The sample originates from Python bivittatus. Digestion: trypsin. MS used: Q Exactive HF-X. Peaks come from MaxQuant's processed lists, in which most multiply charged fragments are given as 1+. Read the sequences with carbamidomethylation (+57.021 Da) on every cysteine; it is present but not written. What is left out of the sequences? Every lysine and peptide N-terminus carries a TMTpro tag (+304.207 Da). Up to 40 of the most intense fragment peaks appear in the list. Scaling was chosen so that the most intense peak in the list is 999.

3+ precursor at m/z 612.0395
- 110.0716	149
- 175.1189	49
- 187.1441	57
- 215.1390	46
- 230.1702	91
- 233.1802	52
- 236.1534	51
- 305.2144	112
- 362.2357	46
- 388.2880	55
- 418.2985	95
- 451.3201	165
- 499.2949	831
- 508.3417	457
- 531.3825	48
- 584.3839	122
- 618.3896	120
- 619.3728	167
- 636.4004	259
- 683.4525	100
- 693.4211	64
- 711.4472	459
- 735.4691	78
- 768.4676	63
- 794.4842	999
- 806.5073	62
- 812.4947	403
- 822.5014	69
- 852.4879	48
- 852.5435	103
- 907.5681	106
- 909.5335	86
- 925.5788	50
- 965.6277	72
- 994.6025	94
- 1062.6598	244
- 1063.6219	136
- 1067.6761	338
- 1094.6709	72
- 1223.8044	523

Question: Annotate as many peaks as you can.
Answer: 110.0716: H immonium; 187.1441: int(TI-CO); 215.1390: int(TI); 305.2144: intact tag; 362.2357: b1; 451.3201: y1; 499.2949: b2; 508.3417: y2; 584.3839: a3; 618.3896: y3-H2O; 619.3728: y3-NH3; 636.4004: y3; 683.4525: a4; 711.4472: b4; 735.4691: y4; 794.4842: b5-H2O; 812.4947: b5; 822.5014: y5; 907.5681: b6-H2O; 909.5335: y6; 925.5788: b6; 994.6025: b7-H2O

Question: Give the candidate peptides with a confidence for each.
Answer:
#1 GHIVTISSVQGK (99%)

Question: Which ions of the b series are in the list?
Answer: b1, b2, b4, b5 and b6.